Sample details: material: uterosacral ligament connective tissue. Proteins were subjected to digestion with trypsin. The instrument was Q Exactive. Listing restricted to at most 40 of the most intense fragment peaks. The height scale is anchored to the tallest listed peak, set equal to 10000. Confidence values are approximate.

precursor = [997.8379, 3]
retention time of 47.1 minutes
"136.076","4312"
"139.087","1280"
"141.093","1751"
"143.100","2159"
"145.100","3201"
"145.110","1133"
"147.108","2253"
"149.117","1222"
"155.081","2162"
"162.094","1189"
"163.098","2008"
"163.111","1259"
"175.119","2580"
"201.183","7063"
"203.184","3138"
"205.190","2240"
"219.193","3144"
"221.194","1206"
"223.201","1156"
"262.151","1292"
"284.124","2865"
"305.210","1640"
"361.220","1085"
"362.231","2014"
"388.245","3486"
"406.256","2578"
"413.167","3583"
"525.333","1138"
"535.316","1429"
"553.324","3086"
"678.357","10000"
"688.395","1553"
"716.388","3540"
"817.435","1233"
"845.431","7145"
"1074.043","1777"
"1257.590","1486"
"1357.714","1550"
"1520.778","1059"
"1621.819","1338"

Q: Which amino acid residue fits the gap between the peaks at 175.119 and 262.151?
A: Here the gap is 87.032, a match for serine (S) with its residue mass of 87.032.

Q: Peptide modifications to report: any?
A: Yes, namely an iTRAQ 8-plex tag on the N-terminus, carbamidomethylation on C13 and an iTRAQ 8-plex tag on K14.

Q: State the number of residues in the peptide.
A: Its length is 20 residues.

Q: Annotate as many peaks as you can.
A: 175.119 is y1, 262.151 is y2, 361.220 is y3, 678.357 is y6, 1357.714 is y9, 1520.778 is y10, 1621.819 is y11, 1074.043 is y16++, 406.256 is b1, 553.324 is b2, 716.388 is b3, 845.431 is b4, 1257.590 is b8, 535.316 is b2-H2O, 525.333 is a2, 688.395 is a3, 817.435 is a4, 155.081 is int. PG, 284.124 is int. EPG, 413.167 is int. EPGE, 136.076 is Y immonium, 305.210 is intact tag

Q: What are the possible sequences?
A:
  [+304.2054]-TFYEPGEEITYSC[+57.0215]K[+304.2054]PGYVSR - 0.99

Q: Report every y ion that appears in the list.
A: y1, y2, y3, y6, y9, y10, y11 and y16.

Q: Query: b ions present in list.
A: b1, b2, b3, b4 and b8.

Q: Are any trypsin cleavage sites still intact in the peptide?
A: None.

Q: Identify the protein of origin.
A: Beta-2-glycoprotein 1 (APOH, P02749), residues 39 to 58.